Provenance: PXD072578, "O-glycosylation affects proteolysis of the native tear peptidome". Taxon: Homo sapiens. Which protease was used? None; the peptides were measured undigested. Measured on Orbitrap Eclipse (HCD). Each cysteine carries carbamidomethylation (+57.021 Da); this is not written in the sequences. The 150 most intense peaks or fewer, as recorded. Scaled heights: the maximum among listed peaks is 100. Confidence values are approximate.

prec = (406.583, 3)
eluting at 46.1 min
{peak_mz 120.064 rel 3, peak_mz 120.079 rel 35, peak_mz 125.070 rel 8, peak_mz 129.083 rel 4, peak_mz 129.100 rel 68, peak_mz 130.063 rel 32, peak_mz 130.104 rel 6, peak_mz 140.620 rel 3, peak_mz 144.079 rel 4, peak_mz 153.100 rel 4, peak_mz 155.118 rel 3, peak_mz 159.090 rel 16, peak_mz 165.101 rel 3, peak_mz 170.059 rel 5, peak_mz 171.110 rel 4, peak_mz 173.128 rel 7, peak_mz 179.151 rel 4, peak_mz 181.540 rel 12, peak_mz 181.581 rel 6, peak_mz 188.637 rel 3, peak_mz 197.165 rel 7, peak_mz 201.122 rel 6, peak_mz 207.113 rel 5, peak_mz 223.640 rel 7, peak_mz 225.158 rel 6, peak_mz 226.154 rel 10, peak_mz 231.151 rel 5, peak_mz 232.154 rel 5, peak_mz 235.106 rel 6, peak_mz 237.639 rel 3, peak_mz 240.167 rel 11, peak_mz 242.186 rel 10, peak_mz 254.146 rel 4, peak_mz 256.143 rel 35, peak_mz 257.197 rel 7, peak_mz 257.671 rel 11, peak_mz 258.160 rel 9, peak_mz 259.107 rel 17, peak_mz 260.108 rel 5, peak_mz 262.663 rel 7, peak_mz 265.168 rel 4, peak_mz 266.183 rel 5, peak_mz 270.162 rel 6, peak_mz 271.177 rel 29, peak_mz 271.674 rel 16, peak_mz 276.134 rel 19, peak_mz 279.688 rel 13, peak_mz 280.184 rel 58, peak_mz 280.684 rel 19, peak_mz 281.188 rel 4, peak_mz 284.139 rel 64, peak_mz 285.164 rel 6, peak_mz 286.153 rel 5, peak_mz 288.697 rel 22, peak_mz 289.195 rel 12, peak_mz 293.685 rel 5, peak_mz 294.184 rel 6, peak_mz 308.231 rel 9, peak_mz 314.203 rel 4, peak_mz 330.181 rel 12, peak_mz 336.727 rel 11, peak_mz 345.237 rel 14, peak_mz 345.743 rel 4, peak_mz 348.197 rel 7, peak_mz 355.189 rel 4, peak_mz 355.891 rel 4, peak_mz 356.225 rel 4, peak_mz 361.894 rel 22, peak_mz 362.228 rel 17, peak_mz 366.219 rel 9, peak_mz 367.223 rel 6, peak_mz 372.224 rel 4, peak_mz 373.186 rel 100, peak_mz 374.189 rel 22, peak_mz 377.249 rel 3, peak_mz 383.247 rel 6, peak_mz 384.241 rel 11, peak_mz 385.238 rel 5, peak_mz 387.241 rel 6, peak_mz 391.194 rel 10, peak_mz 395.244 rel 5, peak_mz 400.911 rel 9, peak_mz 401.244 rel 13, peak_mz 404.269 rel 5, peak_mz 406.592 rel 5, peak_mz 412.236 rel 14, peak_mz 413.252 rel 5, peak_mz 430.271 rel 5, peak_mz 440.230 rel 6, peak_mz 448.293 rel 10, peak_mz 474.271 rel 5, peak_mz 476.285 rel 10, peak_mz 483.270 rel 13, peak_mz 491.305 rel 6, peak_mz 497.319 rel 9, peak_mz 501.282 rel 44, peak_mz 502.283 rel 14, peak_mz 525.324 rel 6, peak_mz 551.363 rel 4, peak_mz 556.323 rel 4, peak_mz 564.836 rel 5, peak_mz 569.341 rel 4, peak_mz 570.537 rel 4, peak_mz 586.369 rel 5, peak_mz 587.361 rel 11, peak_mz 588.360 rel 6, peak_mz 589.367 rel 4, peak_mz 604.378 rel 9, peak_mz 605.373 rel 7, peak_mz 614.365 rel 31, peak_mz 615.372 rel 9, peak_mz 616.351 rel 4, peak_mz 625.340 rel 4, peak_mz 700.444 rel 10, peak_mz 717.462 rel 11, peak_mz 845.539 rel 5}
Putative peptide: KKFSLLKPWA (almost certain, 99%)
Modified residues: none
Backbone bonds with an ion: 7 of 9
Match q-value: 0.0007
Protein match: Extracellular glycoprotein lacritin (LACRT, Q9GZZ8)
Location: 129-138
Organism: Homo sapiens
Residues whose order the peaks leave open: W9-A10
Identified fragments:
y2 276.134
y3 373.186
y4 501.282
y5 614.365
b2 257.197
b2^2 129.100
b3 404.269
b4 491.305
b5 604.378
b6 717.462
y4-18 483.270
b2-17 240.167
b3-17 387.241
b4-17 474.271
b4-17^2 237.639
b5-18 586.369
b5-17 587.361
b5-18^2 293.685
b5-17^2 294.184
b6-17 700.444
parent-17^3 400.911
internal KPW 412.236
internal KFSL 476.285
immonium F 120.079
immonium W 159.090
y3 isotope 374.189
parent-17^3 isotope 401.244
y4 isotope 502.283
b5-17 isotope 588.360
b5-17 2nd isotope 589.367
y5 isotope 615.372